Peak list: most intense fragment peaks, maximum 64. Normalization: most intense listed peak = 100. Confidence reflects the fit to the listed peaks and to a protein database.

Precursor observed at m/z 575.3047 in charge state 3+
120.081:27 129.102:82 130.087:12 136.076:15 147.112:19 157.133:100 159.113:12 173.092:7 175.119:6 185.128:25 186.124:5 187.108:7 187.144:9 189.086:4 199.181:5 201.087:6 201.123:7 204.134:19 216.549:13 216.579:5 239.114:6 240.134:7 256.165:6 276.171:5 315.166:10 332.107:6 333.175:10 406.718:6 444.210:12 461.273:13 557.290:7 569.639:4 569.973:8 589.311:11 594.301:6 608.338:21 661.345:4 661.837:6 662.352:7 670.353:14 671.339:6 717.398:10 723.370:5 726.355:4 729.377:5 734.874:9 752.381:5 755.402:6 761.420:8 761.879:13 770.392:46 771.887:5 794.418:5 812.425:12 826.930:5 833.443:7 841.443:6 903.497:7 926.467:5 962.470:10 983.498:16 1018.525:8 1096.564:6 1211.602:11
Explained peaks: 147.11: y1 +K, 204.13: y2 +G, 333.18: y3 +E, 461.27: y4 +K, 608.34: y5 +F, 755.40: y6 +F, 812.43: y7 +G, 406.72: y7++, 926.47: y8 +N, 983.50: y9 +G, 1096.56: y10 +L, 1211.60: y11 +D, 670.35: y12++ +K, 734.87: y13++ +E, 770.39: y14++ +A, 826.93: y15++ +I, 185.13: b2 +AI, 256.17: b3 +A, 129.10: y1-H2O, 130.09: y1-NH3, 186.12: y2-H2O, 187.11: y2-NH3, 315.17: y3-H2O, 794.42: y7-H2O, 661.35: y12-H2O++, 661.84: y12-NH3++, 726.36: y13-NH3++, 761.88: y14-NH3++, 752.38: b14-NH3++, 157.13: a2, 173.09: internal AE-CO, 201.09: internal AE, 276.17: internal FK, 444.21: internal AEKD, 120.08: imm(F)
Ranking:
* AIAEKDLGNGFFKEGK | 99%
Theoretical neutral mass: 1722.8941 Da | Mass error: -1.1 ppm | Backbone bonds with an ion: 15 of 15 | Protein: RNA polymerase II-associated protein 3 (Rpap3, Q9D706)

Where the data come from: Source species: Mus musculus. The study asks which proteins bind ARAF in NRAS-mutated mouse melanoma cells. Endogenous ARAF was immunoprecipitated from ARAF-only cells (BRAF and CRAF double knockout, 5 replicates) and from control cells with shRNA knockdown of ARAF (4 replicates). The immune complexes were compared by label-free quantitative LC-MS/MS. Protein cleavage by trypsin. Instrument used: Q Exactive HF-X. Fragmentation used: HCD.